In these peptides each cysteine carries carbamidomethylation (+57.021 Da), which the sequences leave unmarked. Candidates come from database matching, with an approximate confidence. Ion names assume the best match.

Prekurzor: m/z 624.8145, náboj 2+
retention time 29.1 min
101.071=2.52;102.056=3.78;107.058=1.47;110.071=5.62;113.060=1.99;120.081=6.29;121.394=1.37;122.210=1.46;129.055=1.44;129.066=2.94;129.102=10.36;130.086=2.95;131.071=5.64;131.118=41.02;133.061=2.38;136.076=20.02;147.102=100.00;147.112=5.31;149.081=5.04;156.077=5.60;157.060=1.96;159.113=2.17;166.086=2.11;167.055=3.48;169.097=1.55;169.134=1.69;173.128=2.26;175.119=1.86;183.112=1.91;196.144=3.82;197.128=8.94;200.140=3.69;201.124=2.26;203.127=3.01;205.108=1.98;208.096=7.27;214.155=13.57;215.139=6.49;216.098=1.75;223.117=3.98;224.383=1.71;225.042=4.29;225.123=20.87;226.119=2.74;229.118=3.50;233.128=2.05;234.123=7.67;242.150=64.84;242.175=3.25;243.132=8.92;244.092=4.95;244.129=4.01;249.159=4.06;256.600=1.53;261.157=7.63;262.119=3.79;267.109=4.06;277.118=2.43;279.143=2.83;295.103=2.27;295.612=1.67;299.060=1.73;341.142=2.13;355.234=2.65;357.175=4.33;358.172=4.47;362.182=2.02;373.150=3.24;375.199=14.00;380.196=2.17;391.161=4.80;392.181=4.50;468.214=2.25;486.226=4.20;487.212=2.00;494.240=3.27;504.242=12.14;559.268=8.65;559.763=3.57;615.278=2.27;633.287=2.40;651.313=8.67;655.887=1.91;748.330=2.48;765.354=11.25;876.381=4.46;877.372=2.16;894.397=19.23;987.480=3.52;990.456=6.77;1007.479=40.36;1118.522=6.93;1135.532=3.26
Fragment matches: y1 (147.11), y2 (261.16), y3 (375.20), y4 (504.24), y5 (651.31), y6 (765.35), y7 (894.40), y8 (1007.48), y9 (1135.53), b2 (242.15), b3 (355.23), y1-H2O (129.10), y1-NH3 (130.09), y2-NH3 (244.13), y3-NH3 (358.17), y4-NH3 (487.21), y6-NH3 (748.33), y7-H2O (876.38), y7-NH3 (877.37), y8-NH3 (990.46), y9-NH3 (1118.52), y9-H2O++ (559.27), y9-NH3++ (559.76), b2-NH3 (225.12), a2 (214.16), IE-CO internal (215.14), EN-CO internal (216.10), NF-CO internal (234.12), IE internal (243.13), EN internal (244.09), NF internal (262.12), FE internal (277.12), IEN internal (357.18), ENF-H2O internal (373.15), ENF internal (391.16), Q immonium (101.07), E immonium (102.06), F immonium (120.08)
Candidate peptides:
* IQIENFENNK (prob. 99%)
Backbone bonds with an ion: 9 of 9 | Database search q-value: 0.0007 | Measured neutral mass: 1247.614 Da | Stretches of unproven order: none

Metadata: Protein digestion was performed with trypsin. The instrument in this experiment was Q Exactive HF; ions were fragmented by HCD.